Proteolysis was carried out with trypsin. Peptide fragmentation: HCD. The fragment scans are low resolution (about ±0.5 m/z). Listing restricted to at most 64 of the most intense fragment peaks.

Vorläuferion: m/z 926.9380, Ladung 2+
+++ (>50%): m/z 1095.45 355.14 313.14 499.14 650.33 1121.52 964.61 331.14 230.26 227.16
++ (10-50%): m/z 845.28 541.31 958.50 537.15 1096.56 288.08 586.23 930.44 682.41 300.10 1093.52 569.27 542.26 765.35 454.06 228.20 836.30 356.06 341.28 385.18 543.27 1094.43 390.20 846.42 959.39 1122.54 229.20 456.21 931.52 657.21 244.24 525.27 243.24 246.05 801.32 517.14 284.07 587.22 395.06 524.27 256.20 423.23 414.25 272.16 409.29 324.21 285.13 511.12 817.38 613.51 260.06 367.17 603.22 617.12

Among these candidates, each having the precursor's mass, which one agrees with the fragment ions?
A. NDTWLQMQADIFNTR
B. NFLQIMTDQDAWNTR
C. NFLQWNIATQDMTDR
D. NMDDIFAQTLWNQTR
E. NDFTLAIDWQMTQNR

A, which is NDTWLQMQADIFNTR. b and y ions matched: 10 for A, 1 for B, 2 for C, 2 for D and 1 for E.

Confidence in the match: 0.99
Peak annotations: b3-H2O 313.14; b3 331.14; y3 390.20; b4-H2O 499.14; b4 517.14; y4 537.15; y5 650.33; y6 765.35; y7 836.30; y8 964.61; y9 1095.45; y9 isotope 1096.56